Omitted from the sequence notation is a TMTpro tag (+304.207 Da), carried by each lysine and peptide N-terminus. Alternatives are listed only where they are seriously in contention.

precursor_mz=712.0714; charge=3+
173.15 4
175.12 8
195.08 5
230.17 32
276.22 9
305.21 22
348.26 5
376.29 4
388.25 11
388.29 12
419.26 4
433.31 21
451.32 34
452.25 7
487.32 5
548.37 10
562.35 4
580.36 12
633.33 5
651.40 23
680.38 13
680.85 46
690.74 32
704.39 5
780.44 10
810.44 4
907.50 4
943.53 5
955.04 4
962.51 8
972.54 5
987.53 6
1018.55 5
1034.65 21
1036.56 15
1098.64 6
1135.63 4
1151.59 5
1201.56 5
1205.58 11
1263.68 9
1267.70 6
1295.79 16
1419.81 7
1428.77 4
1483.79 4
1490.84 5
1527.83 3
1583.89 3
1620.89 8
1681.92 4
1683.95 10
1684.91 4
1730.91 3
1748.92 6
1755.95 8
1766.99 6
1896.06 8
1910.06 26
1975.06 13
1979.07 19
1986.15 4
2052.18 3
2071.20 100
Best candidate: M[Oxidation]VKDQQEAEK - almost certain
Modified residues: oxidation on M1
Monoisotopic mass: 2133.1921 Da
Matched intensity: 33%
Organism: Mus musculus
Stretches of unproven order: none
Fragment ions:
305.21  intact tag
433.31  y1-H2O
451.32  y1
452.25  b1
487.32  b2-CH4SO
562.35  y2-H2O
580.36  y2
651.40  y3
690.74  p-CH4SO+++
780.44  y4
1018.55  y6-H2O
1034.65  b4-CH4SO
1036.56  y6
1098.64  b4
1151.59  y7
1419.81  b7-CH4SO
1490.84  b8-CH4SO
1583.89  y8

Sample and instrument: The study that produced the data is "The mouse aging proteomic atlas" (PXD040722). organism=Mus musculus. The sample: strain: C57BL/6J; genotype: wild type; mixed in run: ages 6, 15, 24 and 30 months. enzyme=trypsin. The mass spectrometer used for acquisition was Orbitrap Fusion Lumos.